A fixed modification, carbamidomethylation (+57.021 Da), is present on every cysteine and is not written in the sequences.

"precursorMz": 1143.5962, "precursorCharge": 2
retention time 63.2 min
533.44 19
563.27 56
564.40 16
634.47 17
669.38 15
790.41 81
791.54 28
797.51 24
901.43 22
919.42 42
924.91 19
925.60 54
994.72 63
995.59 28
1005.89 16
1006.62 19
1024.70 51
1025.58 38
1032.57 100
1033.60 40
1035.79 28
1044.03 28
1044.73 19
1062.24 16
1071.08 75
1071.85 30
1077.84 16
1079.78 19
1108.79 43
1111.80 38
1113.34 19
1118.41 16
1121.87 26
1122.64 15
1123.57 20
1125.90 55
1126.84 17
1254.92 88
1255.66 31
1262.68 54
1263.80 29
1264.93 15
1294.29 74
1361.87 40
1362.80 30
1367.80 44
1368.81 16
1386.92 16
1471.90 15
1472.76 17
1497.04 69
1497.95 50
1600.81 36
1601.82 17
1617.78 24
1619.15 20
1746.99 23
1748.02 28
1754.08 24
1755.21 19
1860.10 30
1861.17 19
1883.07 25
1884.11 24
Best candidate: AKVKLEQQVDDLEGSLEQEK (99%)
Modifications: none
Explained intensity: 61%
Protein match: Myosin-7 (Myh7, Q91Z83)
Protein positions: 1023-1042
Measured neutral mass: 2285.178 Da
Fragment annotation: y9 = 1032.57; b11 = 1254.92; y7 = 790.41; b13 = 1497.04; y17++ = 994.72; b8 = 925.60; y11 = 1262.68; b9 = 1024.70; b13 iso1 = 1497.95; b12 = 1367.80; y8 = 919.42; y12 = 1361.87; y9 iso1 = 1033.60; b9 iso1 = 1025.58; y12 iso1 = 1362.80; y16 = 1860.10; y11 iso1 = 1263.80; y15 iso1 = 1748.02; y18++ = 1044.03; y7 iso1 = 791.54; b17 = 1883.07; b16 = 1754.08; y14 = 1617.78; b7 = 797.51; b17 iso1 = 1884.11; y15 = 1746.99; y8-H2O = 901.43; b9-H2O = 1006.62; y4 = 533.44; b16 iso1 = 1755.21; y16 iso1 = 1861.17; y13-NH3 = 1472.76; b12 iso1 = 1368.81; b6 = 669.38

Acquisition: This sample is of Mus musculus origin. Sample details: strain: C57BL/6J; material: soleus muscle; treatment: hindlimb unloading. The protease used was trypsin. Data were collected on LTQ Orbitrap Elite. Fragment masses are of low resolution, good to about 0.5 m/z.